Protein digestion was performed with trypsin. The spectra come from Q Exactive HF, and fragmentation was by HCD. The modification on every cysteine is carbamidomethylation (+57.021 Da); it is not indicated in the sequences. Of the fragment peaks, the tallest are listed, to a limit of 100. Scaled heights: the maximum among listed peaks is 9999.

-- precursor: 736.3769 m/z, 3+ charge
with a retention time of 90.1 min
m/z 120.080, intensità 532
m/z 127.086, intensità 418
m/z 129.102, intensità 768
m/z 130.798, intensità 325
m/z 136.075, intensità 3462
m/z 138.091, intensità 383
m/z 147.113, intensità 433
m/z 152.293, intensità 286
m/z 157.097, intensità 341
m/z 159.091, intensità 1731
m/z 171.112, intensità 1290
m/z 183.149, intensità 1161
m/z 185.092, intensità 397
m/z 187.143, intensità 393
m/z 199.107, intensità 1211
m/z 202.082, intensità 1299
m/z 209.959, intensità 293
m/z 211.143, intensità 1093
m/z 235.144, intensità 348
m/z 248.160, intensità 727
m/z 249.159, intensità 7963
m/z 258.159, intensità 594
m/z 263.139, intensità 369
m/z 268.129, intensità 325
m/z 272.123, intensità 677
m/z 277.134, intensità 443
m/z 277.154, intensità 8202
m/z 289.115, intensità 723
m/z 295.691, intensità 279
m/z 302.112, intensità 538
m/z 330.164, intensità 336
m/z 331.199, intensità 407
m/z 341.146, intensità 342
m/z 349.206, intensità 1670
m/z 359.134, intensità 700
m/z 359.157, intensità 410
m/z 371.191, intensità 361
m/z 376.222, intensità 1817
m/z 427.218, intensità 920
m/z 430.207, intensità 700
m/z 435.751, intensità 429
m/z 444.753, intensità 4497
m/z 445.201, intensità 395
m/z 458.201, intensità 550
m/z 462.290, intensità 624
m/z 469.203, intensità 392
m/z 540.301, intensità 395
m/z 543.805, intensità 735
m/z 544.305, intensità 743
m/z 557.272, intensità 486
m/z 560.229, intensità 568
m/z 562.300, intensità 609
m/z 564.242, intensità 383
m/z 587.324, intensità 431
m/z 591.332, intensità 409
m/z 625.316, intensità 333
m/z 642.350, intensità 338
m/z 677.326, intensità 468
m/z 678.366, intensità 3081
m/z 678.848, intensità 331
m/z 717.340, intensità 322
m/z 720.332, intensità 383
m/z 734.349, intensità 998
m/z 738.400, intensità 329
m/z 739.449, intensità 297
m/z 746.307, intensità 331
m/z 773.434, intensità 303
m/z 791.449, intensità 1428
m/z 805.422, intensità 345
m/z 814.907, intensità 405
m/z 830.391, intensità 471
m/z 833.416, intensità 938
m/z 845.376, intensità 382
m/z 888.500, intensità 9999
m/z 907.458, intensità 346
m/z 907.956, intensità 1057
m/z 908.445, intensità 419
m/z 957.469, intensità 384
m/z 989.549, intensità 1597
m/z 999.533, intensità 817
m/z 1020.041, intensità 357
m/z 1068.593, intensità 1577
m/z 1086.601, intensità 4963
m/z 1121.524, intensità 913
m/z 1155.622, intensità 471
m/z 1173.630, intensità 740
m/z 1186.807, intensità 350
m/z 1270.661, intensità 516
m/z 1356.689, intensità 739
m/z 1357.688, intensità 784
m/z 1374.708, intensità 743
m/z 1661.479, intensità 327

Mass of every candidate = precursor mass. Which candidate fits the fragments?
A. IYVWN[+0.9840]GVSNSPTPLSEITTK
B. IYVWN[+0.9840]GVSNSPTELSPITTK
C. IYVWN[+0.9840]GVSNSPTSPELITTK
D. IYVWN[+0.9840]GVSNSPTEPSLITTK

IYVWN[+0.9840]GVSNSPTPLSEITTK, candidate A. Looking at matched b and y ions, we get 22 for A, 19 for B, 19 for C and 19 for D.

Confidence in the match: 0.99
Matched peaks:
129.10	y1-H2O
136.08	immonium Y
147.11	y1
157.10	int GV
159.09	immonium W
171.11	int PT-CO
183.15	int PL-CO
185.09	int SP
199.11	int PT
202.08	int SN
211.14	int PL
235.14	int YV-CO
248.16	y2
249.16	a2
263.14	int YV
272.12	int N[+0.9840]GV
277.15	b2
289.12	int SNS
302.11	int WN[+0.9840]
330.16	int LSE
331.20	y3-H2O
349.21	y3
359.13	int WN[+0.9840]G
359.16	int N[+0.9840]GVS
376.22	b3
427.22	int PLSE
435.75	y8-H2O²⁺
444.75	y8²⁺
458.20	int VWN[+0.9840]G
462.29	y4
540.30	int PLSEI
543.81	y10²⁺
544.31	y10²⁺ M+1
562.30	b4
564.24	int YVWN[+0.9840]
587.32	y11²⁺
591.33	y5
625.32	int PTPLSE
677.33	b5
678.37	y6
678.85	y13-H2O²⁺
734.35	b6
773.43	y7-H2O
791.45	y7
805.42	a7
814.91	y16-NH3²⁺
833.42	b7
888.50	y8
907.46	y17-H2O²⁺
957.47	y18-NH3²⁺
989.55	y9
1068.59	y10-H2O
1086.60	y10
1121.52	b10
1155.62	y11-H2O
1173.63	y11
1356.69	y13-H2O
1357.69	y13-NH3
1374.71	y13